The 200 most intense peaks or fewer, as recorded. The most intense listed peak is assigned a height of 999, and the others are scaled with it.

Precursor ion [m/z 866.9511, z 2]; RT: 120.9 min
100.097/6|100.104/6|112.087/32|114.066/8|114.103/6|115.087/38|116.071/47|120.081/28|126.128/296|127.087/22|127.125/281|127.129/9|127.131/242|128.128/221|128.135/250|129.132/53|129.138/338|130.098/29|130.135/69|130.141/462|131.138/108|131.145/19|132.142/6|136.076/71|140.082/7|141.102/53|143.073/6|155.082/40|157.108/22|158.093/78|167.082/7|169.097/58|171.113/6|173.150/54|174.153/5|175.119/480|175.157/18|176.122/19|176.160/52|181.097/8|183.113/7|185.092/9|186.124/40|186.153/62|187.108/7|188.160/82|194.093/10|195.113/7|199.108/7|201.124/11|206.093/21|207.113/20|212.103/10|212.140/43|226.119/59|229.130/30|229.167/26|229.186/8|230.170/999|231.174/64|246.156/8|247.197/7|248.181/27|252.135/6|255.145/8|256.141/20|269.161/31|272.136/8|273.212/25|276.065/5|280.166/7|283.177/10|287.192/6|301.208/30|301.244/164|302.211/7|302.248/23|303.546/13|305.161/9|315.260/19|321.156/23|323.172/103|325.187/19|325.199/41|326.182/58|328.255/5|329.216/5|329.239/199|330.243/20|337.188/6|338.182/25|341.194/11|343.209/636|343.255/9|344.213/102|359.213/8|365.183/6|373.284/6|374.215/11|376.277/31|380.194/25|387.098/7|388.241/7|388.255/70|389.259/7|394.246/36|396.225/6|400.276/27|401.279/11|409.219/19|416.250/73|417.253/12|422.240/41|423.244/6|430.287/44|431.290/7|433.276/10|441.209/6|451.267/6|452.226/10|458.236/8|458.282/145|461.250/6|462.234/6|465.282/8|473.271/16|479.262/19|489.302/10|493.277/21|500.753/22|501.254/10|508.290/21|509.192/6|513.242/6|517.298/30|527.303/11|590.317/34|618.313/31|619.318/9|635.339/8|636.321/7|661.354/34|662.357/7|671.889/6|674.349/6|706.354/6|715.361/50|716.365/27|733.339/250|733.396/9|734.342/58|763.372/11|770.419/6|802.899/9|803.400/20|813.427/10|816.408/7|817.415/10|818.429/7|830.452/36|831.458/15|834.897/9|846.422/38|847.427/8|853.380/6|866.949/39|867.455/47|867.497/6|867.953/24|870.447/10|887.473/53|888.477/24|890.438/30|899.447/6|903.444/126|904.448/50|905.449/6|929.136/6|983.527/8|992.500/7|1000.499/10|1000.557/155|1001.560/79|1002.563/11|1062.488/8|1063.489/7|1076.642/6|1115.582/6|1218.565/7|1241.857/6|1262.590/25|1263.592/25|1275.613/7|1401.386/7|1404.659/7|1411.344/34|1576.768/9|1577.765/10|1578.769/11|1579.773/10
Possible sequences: {"[TMT6plex]-VEC[Carbamidomethyl]DIGPPQVAYR": 0.99}
Modified residues: a TMT 6/10/11-plex tag on the N-terminus and carbamidomethylation on C3
Molecular formula: C73[13C]4H122N19[15N]O23S
Monoisotopic mass: 1731.8817 Da
Precursor mass error: +3.4 ppm
Explained intensity: 67%
Cleavages seen: 11 of 12
Order not shown by the fragments: P8-Q9
Identified fragments: Imm-R-NH3 (112.087), reporter (126.128), reporter (127.125), reporter (127.129), reporter (127.131), reporter (128.128), reporter (128.135), reporter (129.132), reporter (129.138), reporter (130.135), reporter (130.141), reporter (131.138), reporter (131.145), reporter+i (132.142), Imm-Y (136.076), y(1)-H2O (157.108), y(1)-NH3 (158.093), y(1) (175.119), y(1)+i (176.122), whole tag (230.170), whole tag+i (231.174), int. GPP (252.135), a(1) (301.244), a(1)+i (302.248), y(2)-NH3 (321.156), int. PPQ (323.172), int. PQV (325.187), b(1) (329.239), b(1)+i (330.243), y(2) (338.182), int. GPPQ (380.194), int. PQVA (396.225), y(3) (409.219), int. PPQV (422.240), int. PPQV+i (423.244), a(2) (430.287), a(2)+i (431.290), b(2) (458.282), int. QVAY (462.234), int. PPQVA (493.277), y(4) (508.290), a(3) (590.317), b(3) (618.313), b(3)+i (619.318), b(4) (733.339), y(6) (733.396), b(4)+i (734.342), y(7)-NH3 (813.427), a(5) (818.429), y(7) (830.452), y(7)+i (831.458), b(5) (846.422), b(5)+i (847.427), precursor²⁺ (866.949), precursor²⁺+i (867.455), precursor²⁺+2i (867.953), y(8)-NH3 (870.447), y(8) (887.473), y(8)+i (888.477), b(6) (903.444), b(6)+i (904.448), b(6)+2i (905.449), y(9)-NH3 (983.527), b(7) (1000.499), y(9) (1000.557), y(9)+i (1001.560), y(9)+2i (1002.563), y(10) (1115.582), y(11) (1275.613), y(12) (1404.659)

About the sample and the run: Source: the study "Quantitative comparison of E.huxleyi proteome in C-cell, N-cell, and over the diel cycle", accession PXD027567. This sample is of Emiliania huxleyi origin. Enzyme: trypsin. Spectra were recorded on Q Exactive HF using HCD fragmentation.